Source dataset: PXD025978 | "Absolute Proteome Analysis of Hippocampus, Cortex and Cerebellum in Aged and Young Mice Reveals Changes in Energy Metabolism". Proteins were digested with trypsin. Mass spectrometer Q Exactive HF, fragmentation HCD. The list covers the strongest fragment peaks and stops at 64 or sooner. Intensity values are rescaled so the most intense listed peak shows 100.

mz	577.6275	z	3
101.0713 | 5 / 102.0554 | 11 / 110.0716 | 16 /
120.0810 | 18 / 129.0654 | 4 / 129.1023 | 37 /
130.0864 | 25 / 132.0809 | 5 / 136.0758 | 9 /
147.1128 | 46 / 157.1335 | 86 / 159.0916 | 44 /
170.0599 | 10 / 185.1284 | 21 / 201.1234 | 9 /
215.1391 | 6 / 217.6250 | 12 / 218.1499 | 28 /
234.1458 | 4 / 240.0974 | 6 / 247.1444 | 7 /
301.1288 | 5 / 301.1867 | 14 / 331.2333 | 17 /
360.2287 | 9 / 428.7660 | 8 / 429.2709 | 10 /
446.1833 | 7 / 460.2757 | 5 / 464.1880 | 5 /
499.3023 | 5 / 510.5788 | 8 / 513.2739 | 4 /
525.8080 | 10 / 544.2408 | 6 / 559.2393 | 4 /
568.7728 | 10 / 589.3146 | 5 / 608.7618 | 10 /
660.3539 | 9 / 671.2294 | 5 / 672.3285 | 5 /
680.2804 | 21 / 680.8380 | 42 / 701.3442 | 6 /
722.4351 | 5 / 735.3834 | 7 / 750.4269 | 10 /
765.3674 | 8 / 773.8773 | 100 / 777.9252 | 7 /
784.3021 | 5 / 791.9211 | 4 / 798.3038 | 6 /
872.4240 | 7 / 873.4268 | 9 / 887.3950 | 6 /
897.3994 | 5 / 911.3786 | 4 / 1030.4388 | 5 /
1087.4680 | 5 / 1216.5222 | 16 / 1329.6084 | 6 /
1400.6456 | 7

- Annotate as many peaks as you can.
  m/z 147.1128: y1+
m/z 218.1499: y2+
m/z 331.2333: y3+
m/z 460.2757: y4+
m/z 589.3146: y5+
m/z 660.3539: y6+
m/z 680.8380: y12++
m/z 773.8773: y13++
m/z 185.1284: b2+
m/z 1400.6456: b12+
m/z 129.1023: y1-H2O+
m/z 130.0864: y1-NH3+
m/z 201.1234: y2-NH3+
m/z 672.3285: y12-NH3++
m/z 765.3674: y13-NH3++
m/z 157.1335: a2+
m/z 101.0713: Imm-Q
m/z 102.0554: Imm-E
m/z 159.0916: Imm-W

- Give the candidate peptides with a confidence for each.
  ALWGRTQEEAEELAK [very strong]

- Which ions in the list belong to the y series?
  y1, y2, y3, y4, y5, y6, y12 and y13.